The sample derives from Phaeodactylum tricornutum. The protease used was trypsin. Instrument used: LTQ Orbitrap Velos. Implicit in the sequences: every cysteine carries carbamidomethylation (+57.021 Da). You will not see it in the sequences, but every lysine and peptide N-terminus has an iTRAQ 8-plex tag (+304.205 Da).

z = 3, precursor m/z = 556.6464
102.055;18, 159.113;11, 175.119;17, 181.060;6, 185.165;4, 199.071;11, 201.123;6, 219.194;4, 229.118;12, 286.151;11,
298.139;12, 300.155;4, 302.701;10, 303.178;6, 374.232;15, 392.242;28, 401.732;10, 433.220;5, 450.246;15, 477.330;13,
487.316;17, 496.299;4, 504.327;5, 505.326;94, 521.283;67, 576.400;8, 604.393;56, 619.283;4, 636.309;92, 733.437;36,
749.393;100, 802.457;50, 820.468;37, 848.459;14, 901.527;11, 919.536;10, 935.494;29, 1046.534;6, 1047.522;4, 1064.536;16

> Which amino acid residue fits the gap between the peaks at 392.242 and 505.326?
Observed 113.084, residue mass 113.084, matched to leucine or isoleucine (L/I).

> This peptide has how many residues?
It contains 12 residues.

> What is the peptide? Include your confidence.
SLVESVLDAFQR, 0.99

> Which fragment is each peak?
| m/z | ion |
|---|---|
| 102.055 | imm. E |
| 175.119 | y1 |
| 201.123 | internal VE-CO |
| 229.118 | internal VE |
| 286.151 | y2-NH3 |
| 300.155 | internal LDA |
| 303.178 | y2 |
| 392.242 | b1 |
| 433.220 | y3-NH3 |
| 450.246 | y3 |
| 477.330 | a2 |
| 487.316 | b2-H2O |
| 505.326 | b2 |
| 521.283 | y4 |
| 576.400 | a3 |
| 604.393 | b3 |
| 619.283 | y5-NH3 |
| 636.309 | y5 |
| 733.437 | b4 |
| 749.393 | y6 |
| 802.457 | b5-H2O |
| 820.468 | b5 |
| 848.459 | y7 |
| 901.527 | b6-H2O |
| 919.536 | b6 |
| 935.494 | y8 |
| 1046.534 | y9-H2O |
| 1047.522 | y9-NH3 |
| 1064.536 | y9 |

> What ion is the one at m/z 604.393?
m/z 604.393 is identified as b3, representing the first 3 residues (SLV), charge 1+.

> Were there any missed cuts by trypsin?
No missed sites.